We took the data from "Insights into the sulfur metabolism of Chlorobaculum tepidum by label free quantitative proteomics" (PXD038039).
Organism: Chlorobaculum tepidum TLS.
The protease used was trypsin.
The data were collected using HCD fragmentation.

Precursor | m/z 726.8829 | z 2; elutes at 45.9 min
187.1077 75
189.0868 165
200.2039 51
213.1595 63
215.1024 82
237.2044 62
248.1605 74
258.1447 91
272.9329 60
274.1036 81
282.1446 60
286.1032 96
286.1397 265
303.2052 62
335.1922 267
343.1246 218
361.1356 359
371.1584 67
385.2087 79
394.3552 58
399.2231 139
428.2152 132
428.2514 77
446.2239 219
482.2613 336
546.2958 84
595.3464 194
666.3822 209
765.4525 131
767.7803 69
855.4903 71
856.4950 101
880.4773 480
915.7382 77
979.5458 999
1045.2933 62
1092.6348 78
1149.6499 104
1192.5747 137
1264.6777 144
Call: STDGIVDVALFSTK - 99%
Modified residues: none
Molecular formula: C64H105N15O23
Monoisotopic mass: 1451.7508 Da
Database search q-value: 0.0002
Protein match: DUF2141 domain-containing protein (CT1218, Q8KD37)
Location: 39-52
Protein's organism: Chlorobaculum tepidum
Precursor neutral mass: 1451.751 Da
Order taken from the database: S1-T2, T13-K14
Assigned peaks: 248.1605 (y2) | 335.1922 (y3) | 482.2613 (y4) | 595.3464 (y5) | 666.3822 (y6) | 765.4525 (y7) | 880.4773 (y8) | 979.5458 (y9) | 1092.6348 (y10) | 1149.6499 (y11) | 1264.6777 (y12) | 189.0868 (b2) | 361.1356 (b4) | 286.1032 (b3-H2O) | 343.1246 (b4-H2O) | 187.1077 (int. VD-CO) | 213.1595 (int. IV) | 215.1024 (int. VD) | 274.1036 (int. TDG) | 286.1397 (int. DGI) | 385.2087 (int. DGIV) | 399.2231 (int. DVAL)